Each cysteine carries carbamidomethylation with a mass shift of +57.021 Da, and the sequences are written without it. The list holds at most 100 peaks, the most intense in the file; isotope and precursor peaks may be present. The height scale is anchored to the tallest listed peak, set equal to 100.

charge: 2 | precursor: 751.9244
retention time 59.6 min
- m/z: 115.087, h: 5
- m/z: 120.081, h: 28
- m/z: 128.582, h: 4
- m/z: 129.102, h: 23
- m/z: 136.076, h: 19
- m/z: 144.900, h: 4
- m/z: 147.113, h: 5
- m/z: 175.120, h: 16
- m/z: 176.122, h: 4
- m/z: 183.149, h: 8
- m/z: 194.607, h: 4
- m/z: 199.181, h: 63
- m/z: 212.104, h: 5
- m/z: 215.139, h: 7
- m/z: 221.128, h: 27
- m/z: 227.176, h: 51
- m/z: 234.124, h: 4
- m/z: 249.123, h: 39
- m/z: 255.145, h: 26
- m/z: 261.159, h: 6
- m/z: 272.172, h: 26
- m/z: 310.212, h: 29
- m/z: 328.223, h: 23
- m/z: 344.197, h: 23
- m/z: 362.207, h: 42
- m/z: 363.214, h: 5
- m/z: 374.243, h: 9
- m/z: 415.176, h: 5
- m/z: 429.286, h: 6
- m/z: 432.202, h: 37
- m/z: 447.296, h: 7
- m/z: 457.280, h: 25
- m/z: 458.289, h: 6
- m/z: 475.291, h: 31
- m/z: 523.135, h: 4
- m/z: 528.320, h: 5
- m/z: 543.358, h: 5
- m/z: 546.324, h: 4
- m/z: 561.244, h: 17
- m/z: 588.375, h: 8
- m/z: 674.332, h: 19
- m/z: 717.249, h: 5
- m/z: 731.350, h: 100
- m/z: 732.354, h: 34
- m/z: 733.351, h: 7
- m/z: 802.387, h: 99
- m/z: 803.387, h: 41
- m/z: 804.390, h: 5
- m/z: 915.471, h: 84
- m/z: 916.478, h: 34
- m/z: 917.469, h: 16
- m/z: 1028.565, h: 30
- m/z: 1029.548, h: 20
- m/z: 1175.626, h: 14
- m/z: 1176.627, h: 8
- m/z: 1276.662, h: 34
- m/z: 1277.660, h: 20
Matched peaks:
175.120  y1 +R
272.172  y2 +P
432.202  y3 +C
561.244  y4 +E
674.332  y5 +I
731.350  y6 +G
802.387  y7 +A
915.471  y8 +L
1028.565  y9 +L
1175.626  y10 +F
1276.662  y11 +T
227.176  b2 +LI
328.223  b3 +T
475.291  b4 +F
588.375  b5 +L
255.145  y2-NH3
415.176  y3-NH3
310.212  b3-H2O
457.280  b4-H2O
199.181  a2
447.296  a4
215.139  internal IT
221.128  internal TF-CO
249.123  internal TF
261.159  internal FL
344.197  internal ITF-H2O
362.207  internal ITF
374.243  internal FLL
120.081  immonium F
176.122  y1 13C
363.214  internal ITF 13C
732.354  y6 13C
733.351  y6 13C2
803.387  y7 13C
804.390  y7 13C2
916.478  y8 13C
1176.627  y10 13C
1277.660  y11 13C
Sequence: LITFLLAGIECPR (almost certain)
Calculated monoisotopic mass: 1501.8327 Da | Intensity explained: 88% | Protein: Staphylococcal nuclease domain-containing protein 1 (SND1, Q7KZF4) | Position in protein: 550-562 | Residues the ladder does not order: none

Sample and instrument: Sample organism: Homo sapiens. Sample details: material: lung tissue; clinical group: lung squamous cell carcinoma tumor; method: label-free LC-MS/MS, Q Exactive, basic reversed-phase fractionation; fraction: bRPLC fraction 06. The peptide ions were fragmented by HCD.